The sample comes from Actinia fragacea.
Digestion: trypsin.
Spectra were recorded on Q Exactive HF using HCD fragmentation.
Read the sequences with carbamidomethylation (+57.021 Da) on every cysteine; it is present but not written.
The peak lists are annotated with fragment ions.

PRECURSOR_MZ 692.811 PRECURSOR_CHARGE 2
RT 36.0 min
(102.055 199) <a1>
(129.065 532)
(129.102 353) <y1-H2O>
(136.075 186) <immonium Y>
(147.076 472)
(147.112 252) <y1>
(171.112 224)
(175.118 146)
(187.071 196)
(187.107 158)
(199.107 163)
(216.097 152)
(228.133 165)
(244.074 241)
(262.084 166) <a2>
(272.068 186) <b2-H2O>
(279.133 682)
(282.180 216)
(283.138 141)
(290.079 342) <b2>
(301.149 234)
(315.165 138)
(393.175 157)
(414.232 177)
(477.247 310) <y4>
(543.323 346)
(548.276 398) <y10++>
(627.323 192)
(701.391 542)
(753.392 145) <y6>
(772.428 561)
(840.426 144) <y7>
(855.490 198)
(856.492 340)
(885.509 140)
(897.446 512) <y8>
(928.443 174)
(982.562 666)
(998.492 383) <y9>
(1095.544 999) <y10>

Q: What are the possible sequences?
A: ECPTGSYICGLK
Posterior probability: 99%

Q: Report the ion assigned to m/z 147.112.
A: Ion y1 is the peak at m/z 147.112: the last residue (K), charge 1+.

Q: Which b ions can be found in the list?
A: b2.